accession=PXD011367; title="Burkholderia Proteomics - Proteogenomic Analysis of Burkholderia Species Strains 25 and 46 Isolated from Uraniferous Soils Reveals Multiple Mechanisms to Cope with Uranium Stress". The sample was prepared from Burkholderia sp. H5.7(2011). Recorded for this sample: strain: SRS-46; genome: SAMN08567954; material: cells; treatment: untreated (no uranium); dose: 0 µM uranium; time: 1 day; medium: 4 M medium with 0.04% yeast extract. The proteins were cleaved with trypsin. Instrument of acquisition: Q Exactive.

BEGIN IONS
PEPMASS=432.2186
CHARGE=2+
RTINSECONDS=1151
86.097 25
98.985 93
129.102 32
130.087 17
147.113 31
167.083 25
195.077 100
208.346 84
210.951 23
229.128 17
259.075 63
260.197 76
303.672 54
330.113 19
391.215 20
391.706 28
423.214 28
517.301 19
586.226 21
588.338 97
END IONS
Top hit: QM(ox)AAGELK (very strong, 99%)
Mods: oxidation on M2
Monoisotopic mass: 862.4219 Da
Matched intensity: 49%
Cleavages seen: 4 of 7
Precursor neutral mass: 862.423 Da
Stretches of unproven order: Q1-M2, A4-E6
Annotated peaks:
- 588.338: y6
- 260.197: y2
- 259.075: b2-NH3
- 129.102: y1-H2O
- 147.113: y1
- 423.214: parent-H2O^2
- 86.097: imm(L/I)
- 586.226: b6-H2O
- 330.113: b3-NH3
- 517.301: y5
- 130.087: y1-NH3